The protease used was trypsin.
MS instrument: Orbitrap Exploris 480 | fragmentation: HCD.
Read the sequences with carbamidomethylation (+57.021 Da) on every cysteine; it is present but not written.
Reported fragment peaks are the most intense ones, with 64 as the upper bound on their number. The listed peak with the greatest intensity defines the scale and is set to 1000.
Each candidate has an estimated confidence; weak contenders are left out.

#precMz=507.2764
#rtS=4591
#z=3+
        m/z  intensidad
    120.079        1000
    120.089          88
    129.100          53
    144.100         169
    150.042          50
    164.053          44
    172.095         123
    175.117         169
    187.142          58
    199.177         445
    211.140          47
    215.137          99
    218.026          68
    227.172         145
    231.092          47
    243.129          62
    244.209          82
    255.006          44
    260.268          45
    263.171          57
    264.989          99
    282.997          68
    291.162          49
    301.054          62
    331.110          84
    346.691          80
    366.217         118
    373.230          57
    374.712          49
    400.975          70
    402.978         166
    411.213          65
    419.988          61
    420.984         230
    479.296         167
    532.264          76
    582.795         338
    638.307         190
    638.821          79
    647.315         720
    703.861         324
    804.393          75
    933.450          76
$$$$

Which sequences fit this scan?
LLETLEEFVRDR (high, 99%)

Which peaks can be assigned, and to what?
175.117: y1, 346.691: y5(2+), 411.213: y6(2+), 532.264: y8(2+), 582.795: y9(2+), 647.315: y10(2+), 703.861: y11(2+), 227.172: b2, 804.393: y6-NH3, 638.307: y10-H2O(2+), 199.177: a2, 187.142: int(TL-CO), 215.137: int(TL), 243.129: int(LE), 120.079: immonium F

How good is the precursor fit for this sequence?
The m/z should be 507.2753 in theory, so the error is +2.1 ppm.

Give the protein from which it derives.
Probable clathrin assembly protein At4g32285 (At4g32285, Q8S9J8), residues 345 to 356 (shared; other genes: 5).

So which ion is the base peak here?
The signal at m/z 120.079 is annotated immonium F: the immonium ion of phenylalanine.